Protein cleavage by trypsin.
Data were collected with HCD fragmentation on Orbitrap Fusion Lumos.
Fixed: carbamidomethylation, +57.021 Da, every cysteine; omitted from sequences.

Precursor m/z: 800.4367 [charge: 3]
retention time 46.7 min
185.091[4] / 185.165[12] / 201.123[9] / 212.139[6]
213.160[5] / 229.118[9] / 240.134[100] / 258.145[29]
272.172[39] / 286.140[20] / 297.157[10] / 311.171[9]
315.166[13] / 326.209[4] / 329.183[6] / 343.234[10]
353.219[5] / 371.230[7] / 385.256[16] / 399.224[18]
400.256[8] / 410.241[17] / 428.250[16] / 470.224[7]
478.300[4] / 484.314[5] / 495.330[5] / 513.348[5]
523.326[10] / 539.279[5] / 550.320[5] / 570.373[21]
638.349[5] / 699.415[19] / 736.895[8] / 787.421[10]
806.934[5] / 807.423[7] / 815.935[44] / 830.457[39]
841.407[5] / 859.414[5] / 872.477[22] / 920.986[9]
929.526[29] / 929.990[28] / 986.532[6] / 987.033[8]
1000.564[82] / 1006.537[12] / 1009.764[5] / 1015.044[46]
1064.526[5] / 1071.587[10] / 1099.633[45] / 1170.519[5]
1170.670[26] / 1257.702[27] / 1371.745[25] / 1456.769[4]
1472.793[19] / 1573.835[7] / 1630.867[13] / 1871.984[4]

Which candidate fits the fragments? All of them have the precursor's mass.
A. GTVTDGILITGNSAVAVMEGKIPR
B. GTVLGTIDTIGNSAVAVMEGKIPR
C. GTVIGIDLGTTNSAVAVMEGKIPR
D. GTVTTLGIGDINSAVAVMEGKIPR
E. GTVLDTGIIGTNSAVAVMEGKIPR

Answer: C
Matched b and y ions: 15 for A, 19 for B, 27 for C, 15 for D and 19 for E.

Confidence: confident, 99%
Assignments:
185.165,internal VI-CO
201.123,internal TV
213.160,internal VI
229.118,internal ID
240.134,b3-H2O
258.145,b3
272.172,y2
286.140,internal GID
297.157,internal EGK-H2O
315.166,internal EGK
329.183,internal SAVA
343.234,a4
353.219,b4-H2O
371.230,b4
385.256,y3
399.224,internal IGID
400.256,a5
410.241,b5-H2O
428.250,b5
513.348,y4
523.326,b6-H2O
550.320,y10++
570.373,y5
638.349,b7-H2O
699.415,y6
736.895,y14++
787.421,y15++
806.934,y16-H2O++
807.423,y16-NH3++
815.935,y16++
830.457,y7
872.477,y17++
920.986,y18-H2O++
929.526,y8
929.990,y18++
986.532,y19++
987.033,y19++ iso1
1000.564,y9
1006.537,y20-NH3++
1015.044,y20++
1071.587,y21++
1099.633,y10
1170.670,y11
1257.702,y12
1371.745,y13
1472.793,y14
1573.835,y15
1630.867,y16